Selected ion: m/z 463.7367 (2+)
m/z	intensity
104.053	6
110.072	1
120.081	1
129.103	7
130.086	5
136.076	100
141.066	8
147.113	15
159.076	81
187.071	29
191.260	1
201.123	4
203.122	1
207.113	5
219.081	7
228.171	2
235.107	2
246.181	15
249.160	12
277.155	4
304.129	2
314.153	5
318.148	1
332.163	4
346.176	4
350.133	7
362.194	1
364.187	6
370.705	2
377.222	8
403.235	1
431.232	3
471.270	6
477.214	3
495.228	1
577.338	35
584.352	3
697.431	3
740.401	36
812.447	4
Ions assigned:
136.08 imm. Y
159.08 a2
740.40 y6
577.34 y5
187.07 b2
147.11 y1
246.18 y2
249.16 YL-CO internal
377.22 y3
129.10 y1-H2O
219.08 SM internal
350.13 b3
104.05 imm. M
364.19 YLS internal
130.09 y1-NH3
207.11 AY-CO internal
314.15 LSM-H2O internal
201.12 LS internal
277.16 YL internal
332.16 LSM internal
346.18 YLS-H2O internal
431.23 LSMV internal
228.17 y2-H2O
235.11 AY internal
370.71 y6++
318.15 SMV internal
362.19 y6-NH3++
495.23 YLSM internal
Best candidate: DAYLSMVK
Probability correct: 0.95
Close rivals: n/a
Mods: none
Precursor error: +1.0 ppm
Bonds covered: 5 of 7
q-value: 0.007
Source protein: A-kinase anchor protein SPHKAP (Sphkap, Q6NSW3)
Location: 341-348

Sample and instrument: The analysed material came from Mus musculus. Recorded for this sample: material: brain. The protein sample was treated with trypsin for digestion. The mass spectrometer was Q Exactive.